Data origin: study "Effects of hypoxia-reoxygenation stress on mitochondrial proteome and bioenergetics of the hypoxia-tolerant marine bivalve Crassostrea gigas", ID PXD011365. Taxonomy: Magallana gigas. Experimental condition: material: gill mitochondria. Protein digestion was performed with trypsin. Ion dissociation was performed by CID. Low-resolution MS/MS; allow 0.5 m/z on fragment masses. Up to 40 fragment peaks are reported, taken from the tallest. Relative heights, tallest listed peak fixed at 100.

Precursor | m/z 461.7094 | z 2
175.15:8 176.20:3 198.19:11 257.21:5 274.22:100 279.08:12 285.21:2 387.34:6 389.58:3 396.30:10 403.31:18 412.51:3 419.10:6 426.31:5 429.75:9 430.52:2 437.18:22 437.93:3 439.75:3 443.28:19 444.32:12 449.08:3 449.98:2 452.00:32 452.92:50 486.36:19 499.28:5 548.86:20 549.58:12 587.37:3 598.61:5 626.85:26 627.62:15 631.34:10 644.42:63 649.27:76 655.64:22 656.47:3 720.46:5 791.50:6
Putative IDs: {"MM[Oxidation]GTPDVR": "fairly high, 95%"}
Modifications: oxidation on M2
Molecular formula: C36H63N11O13S2
Monoisotopic mass: 921.4048 Da
Mass error: -0.6 ppm
Matched intensity: 61%
Bond coverage: 6 of 7
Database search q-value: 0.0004
Observed mass: 921.404 Da
Order not shown by the fragments: P5-D6
Peak assignments:
ion	m/z
y1	175.15
y2	274.22
y4	486.36
y5	587.37
y6	644.42
y7	791.50
y7++	396.30
b2	279.08
b4	437.18
b6	649.27
y2-NH3	257.21
y5-H2O++	285.21
b4-H2O	419.10
b6-H2O	631.34
precursor-H2O++	452.92